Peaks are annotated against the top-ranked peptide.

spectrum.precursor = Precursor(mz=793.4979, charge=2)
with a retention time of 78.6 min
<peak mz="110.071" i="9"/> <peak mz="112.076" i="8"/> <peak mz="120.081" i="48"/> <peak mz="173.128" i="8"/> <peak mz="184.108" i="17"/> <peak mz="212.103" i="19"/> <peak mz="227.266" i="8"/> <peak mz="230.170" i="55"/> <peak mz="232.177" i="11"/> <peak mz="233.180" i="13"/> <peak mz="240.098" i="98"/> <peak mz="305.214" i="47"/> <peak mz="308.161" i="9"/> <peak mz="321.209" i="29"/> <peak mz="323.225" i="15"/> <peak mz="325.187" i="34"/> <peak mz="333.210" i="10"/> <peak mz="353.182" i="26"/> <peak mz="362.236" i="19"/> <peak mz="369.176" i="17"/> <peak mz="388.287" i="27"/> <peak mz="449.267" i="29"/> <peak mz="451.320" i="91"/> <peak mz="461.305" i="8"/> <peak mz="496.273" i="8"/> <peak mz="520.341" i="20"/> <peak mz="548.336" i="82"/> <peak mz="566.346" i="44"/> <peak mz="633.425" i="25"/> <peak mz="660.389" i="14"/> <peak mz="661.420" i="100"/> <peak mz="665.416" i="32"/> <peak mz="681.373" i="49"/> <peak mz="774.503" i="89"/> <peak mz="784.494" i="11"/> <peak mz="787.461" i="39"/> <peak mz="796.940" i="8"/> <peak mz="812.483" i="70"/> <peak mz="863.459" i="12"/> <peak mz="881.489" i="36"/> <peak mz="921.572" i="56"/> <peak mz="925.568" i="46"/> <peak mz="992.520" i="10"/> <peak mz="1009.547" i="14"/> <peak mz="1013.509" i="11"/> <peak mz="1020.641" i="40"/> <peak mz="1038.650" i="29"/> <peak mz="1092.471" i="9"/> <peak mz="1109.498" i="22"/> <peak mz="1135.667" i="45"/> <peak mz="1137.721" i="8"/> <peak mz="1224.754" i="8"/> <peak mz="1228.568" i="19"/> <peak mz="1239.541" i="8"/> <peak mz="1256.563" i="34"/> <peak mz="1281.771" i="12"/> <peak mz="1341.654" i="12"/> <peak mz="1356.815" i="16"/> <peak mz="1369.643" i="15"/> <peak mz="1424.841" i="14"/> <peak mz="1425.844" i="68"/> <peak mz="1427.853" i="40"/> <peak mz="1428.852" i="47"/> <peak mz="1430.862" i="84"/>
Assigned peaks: 451.320 = y1 +K[TMTpro] | 566.346 = y2 +D | 665.416 = y3 +V | 812.483 = y4 +F | 925.568 = y5 +I | 1038.650 = y6 +I | 1137.721 = y7 +V | 1224.754 = y8 +S | 362.236 = b1 +[TMTpro]-G | 449.267 = b2 +S | 548.336 = b3 +V | 661.420 = b4 +I | 774.503 = b5 +I | 921.572 = b6 +F | 1020.641 = b7 +V | 1135.667 = b8 +D | 520.341 = a3 | 633.425 = a4 | 784.494 = p-H2O++ | 120.081 = imm(F) | 305.214 = whole tag
Putative peptide: [TMTpro]-GSVIIFVDK[TMTpro]
Probability correct: 0.99
Lower-ranked matches: -
Modifications: a TMTpro tag on the N-terminus and a TMTpro tag on K9; Chemical formula: C62[13C]14H126N12[15N]4O19; Bonds covered: 8 of 8; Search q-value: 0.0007; Species: Homo sapiens; Neutral mass: 1584.981 Da; Order taken from the database: none

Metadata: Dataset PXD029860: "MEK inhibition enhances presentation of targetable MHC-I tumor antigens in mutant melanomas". Sample species: Homo sapiens. The study asks how MEK inhibition changes the repertoire of MHC-I-presented peptides in NRAS or BRAF mutant melanoma cell lines. Quantitative immunopeptidomics, with ubiquitination and protein expression profiling, compared MEK inhibitor-treated cells with controls to find upregulated tumor antigens that can then be targeted with pMHC-specific T cell engagers and antibody drug conjugates. Sample conditions: strain: SK-MEL-28; material: melanoma cells. Digestion enzyme: trypsin. Mass spectrometer: Orbitrap Exploris 480. Fragmentation method: HCD.